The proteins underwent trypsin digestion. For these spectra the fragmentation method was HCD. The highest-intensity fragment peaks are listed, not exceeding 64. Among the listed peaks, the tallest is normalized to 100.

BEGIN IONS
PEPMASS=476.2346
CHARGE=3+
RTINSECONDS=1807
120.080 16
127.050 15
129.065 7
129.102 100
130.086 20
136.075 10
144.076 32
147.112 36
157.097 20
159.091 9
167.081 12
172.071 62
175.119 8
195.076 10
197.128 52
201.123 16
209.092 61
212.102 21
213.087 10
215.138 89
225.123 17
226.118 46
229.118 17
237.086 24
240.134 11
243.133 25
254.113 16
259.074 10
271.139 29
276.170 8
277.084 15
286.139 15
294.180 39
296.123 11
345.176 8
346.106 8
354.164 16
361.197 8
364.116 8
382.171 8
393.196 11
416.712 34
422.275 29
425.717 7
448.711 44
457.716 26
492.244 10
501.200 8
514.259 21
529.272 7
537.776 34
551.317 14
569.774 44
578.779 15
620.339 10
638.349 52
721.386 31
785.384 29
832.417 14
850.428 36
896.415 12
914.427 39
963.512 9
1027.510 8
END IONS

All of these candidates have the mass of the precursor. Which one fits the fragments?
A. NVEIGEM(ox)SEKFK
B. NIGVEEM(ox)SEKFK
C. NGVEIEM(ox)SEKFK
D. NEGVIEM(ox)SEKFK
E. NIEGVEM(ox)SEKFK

It is C, NGVEIEM(ox)SEKFK.

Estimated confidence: 0.99
Peak labels:
147.112,y1
294.180,y2
422.275,y3
551.317,y4
638.349,y5
785.384,y6
393.196,y6^2+
914.427,y7
457.716,y7^2+
1027.510,y8
514.259,y8^2+
578.779,y9^2+
172.071,b2
271.139,b3
129.102,y1-H2O
130.086,y1-NH3
276.170,y2-H2O
620.339,y5-H2O
721.386,y6-CH4SO
361.197,y6-CH4SO^2+
850.428,y7-CH4SO
896.415,y7-H2O
425.717,y7-CH4SO^2+
448.711,y7-H2O^2+
963.512,y8-CH4SO
569.774,y9-H2O^2+
254.113,b3-NH3
382.171,b4-H2O
144.076,a2
157.097,internal-GV
201.123,internal-VE-CO
215.138,internal-EI-CO
225.123,internal-EI-H2O
229.118,internal-VE
243.133,internal-EI
259.074,internal-EM(ox)-H2O
277.084,internal-EM(ox)
286.139,internal-GVE
345.176,internal-SEK
346.106,internal-EM(ox)S-H2O
364.116,internal-EM(ox)S
492.244,internal-SEKF
120.080,imm(F)